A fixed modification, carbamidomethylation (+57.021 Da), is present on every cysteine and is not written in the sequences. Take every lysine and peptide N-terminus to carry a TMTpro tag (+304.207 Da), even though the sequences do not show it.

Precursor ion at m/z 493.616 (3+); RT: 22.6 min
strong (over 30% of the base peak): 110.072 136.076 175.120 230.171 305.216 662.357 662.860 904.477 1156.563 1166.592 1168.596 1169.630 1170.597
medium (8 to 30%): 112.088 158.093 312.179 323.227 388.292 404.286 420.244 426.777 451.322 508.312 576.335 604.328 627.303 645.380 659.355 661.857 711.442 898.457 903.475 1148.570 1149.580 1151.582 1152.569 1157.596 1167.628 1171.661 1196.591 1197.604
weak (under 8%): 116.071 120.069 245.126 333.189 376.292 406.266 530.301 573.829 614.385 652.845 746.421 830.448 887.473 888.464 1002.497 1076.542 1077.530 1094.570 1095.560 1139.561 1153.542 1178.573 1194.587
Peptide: DKYMASR (0.95)
Share of listed intensity explained: 19% | Cleavages seen: 5 of 6 | Stretches of unproven order: A5-S6
Assigned peaks: 175.120 y1 | 333.189 y3 | 627.303 y5 | 530.301 y6^2+ | 420.244 b1 | 426.777 b2^2+ | 508.312 b3^2+ | 573.829 b4^2+ | 158.093 y1-17 | 245.126 y2-17 | 112.088 imm R-17 | 136.076 imm Y | 305.216 tag ion

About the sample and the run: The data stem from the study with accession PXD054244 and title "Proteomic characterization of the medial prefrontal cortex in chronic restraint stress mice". The biological source of the sample is Mus musculus. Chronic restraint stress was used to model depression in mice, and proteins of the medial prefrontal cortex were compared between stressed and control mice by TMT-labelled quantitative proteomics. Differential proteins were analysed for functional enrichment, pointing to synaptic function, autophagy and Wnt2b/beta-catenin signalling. The sample: material: medial prefrontal cortex. Peptides were generated by digestion with trypsin. The data come from Orbitrap Fusion Lumos.